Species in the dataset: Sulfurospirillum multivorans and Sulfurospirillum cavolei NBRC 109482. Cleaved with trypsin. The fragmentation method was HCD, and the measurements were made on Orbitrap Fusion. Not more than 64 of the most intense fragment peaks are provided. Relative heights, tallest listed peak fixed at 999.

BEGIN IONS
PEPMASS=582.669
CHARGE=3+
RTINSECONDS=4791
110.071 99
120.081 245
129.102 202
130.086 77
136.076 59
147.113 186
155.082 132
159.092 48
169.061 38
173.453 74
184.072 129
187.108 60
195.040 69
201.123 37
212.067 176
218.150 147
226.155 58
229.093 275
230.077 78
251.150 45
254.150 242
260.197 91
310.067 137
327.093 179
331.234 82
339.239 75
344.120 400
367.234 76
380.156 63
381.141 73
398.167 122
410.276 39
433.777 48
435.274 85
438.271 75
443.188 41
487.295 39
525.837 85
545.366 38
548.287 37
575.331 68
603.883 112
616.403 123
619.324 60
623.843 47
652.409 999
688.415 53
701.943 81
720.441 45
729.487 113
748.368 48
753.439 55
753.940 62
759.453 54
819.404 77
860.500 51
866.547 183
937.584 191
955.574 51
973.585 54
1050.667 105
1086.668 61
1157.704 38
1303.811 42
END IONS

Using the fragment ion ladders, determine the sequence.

At charge 3+, a precursor m/z of 582.669 gives a neutral mass of 1744.985 Da.

y series | from C-terminus | start H2O + H+ (19.018):
y1 147.113: +128.095 = K
y2 218.150: +71.037 = A
y3 331.234: +113.084 = L/I
y5 545.366: +214.132 = a mass that would fit L/I + T
y6 616.403: +71.037 = A
y7 729.487: +113.084 = L/I
y8 866.547: +137.060 = H
y9 937.584: +71.037 = A
y10 1050.667: +113.083 = L/I
y ion 1303.811: +253.144 = a mass that would fit P + R
What remains between the final y ion and the whole peptide (MH+)? 442.18 = residues left unassigned

b ions in order from the N-terminus, measured from a proton (1.007):
b2 229.093: +228.086 = a mass that would fit M + P, or N + N
b3 344.120: +115.027 = D
b4 443.188: +99.068 = V

The steps fix [228.086]DV[253.144]LAHLA[214.132]LAK, where a mass stands for residues that they leave open. Read L as L or I.

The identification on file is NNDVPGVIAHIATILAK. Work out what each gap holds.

NN weighs 228.086, for the gap of 228.086.
PGV weighs 253.143, for the gap of 253.144.
TI weighs 214.132, for the gap of 214.132.
Its calculated mass is 1744.984 Da, and the precursor gives 1744.985.

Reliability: 0.99
Assignments: [(652.409, "y(13)++"), (344.120, "b(3)"), (229.093, "b(2)"), (254.150, "int VPG"), (129.102, "y(1)-H2O"), (937.584, "y(9)"), (147.113, "y(1)"), (866.547, "y(8)"), (327.093, "b(3)-NH3"), (212.067, "b(2)-NH3"), (218.150, "y(2)"), (155.082, "int PG"), (616.403, "y(6)"), (729.487, "y(7)"), (603.883, "y(12)++"), (1050.667, "y(10)"), (110.071, "immonium H"), (435.274, "int IAHI"), (525.837, "y(10)++"), (331.234, "y(3)"), (701.943, "y(14)++"), (230.077, "int ND"), (130.086, "y(1)-NH3"), (367.234, "int PGVI"), (438.271, "int PGVIA"), (575.331, "int PGVIAH"), (759.453, "y(15)++"), (433.777, "y(8)++"), (251.150, "int HI"), (1303.811, "y(13)"), (443.188, "b(4)"), (545.366, "y(5)"), (201.123, "y(2)-NH3")]